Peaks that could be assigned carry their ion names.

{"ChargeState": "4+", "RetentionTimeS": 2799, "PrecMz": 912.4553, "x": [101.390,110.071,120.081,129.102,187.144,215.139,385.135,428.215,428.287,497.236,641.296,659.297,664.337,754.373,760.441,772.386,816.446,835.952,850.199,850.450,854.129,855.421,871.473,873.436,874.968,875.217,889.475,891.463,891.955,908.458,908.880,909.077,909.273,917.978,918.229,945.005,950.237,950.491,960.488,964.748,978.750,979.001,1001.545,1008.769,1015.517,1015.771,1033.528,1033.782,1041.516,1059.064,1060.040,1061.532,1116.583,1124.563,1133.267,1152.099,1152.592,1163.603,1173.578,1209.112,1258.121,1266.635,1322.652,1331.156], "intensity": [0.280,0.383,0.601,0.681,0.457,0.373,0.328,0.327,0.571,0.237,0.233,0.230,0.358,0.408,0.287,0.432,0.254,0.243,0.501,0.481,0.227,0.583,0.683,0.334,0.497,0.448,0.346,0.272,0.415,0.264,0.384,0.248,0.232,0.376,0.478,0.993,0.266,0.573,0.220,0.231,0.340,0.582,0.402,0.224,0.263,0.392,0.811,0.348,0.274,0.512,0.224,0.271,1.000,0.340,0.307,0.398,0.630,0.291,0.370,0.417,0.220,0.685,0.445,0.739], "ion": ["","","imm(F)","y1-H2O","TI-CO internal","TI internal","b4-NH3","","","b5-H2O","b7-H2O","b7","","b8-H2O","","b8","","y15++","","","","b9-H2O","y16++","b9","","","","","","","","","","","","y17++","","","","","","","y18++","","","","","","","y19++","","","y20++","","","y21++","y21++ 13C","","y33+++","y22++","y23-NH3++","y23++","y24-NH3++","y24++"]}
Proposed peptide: QGDTISGITIEDNADDLFAEQADRIAAWNKALGK
ID confidence: strong
Modified residues: none | Calculated mass: 3645.7911 Da | Explained intensity: 48% | Bonds covered: 14 of 33 | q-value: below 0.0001 | Species: Akkermansia muciniphila | Measured neutral mass: 3645.792 Da | Stretches of unproven order: G2-G7, E20-K34

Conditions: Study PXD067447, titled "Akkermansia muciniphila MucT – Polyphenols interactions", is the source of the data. In terms of species, the sample is from Akkermansia muciniphila ATCC BAA-835. Sample conditions: strain: MucT (ATCC BAA-835); material: cells; medium: basal medium; treatment: vehicle control; time: 21 h. Proteolysis: trypsin. Acquisition: HCD on Orbitrap Exploris 480.